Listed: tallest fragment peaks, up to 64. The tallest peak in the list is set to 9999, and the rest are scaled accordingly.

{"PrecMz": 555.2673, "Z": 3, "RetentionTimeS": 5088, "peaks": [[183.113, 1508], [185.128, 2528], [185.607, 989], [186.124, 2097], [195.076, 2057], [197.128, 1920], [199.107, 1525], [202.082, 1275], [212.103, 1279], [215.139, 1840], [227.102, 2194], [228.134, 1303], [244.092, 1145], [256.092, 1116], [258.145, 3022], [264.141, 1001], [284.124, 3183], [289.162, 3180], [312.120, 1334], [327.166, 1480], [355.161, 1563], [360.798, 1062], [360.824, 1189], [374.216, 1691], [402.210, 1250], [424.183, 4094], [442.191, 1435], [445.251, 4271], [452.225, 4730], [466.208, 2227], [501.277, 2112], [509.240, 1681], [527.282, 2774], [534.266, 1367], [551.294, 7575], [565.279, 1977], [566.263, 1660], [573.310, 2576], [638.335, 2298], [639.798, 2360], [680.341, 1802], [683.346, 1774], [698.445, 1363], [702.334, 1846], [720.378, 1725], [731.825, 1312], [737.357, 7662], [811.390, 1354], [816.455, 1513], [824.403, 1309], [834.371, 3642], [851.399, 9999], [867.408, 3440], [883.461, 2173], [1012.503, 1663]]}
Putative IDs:
1) ALSNFSQDVHVGSM(ox)R - 90%
Modifications: oxidation on M14
Monoisotopic mass: 1662.7784 Da
Explained intensity: 16%
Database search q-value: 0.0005
Identified fragments: 466.21 = y4; 565.28 = y5; 702.33 = y6; 566.26 = y10²⁺; 639.80 = y11²⁺; 185.13 = b2; 402.21 = y4-CH4SO; 501.28 = y5-CH4SO; 638.34 = y6-CH4SO; 534.27 = y10-CH4SO²⁺; 731.83 = y13-NH3²⁺
Further peaks fit a co-eluting peptide: SKIINAEGEFQAAQR, charge 3, m/z 554.62; its peaks: 374.22 = y3; 445.25 = y4; 573.31 = y5; 720.38 = y6

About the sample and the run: The specimen is from Chlorobaculum tepidum TLS. Proteolysis: trypsin. Fragmentation: HCD.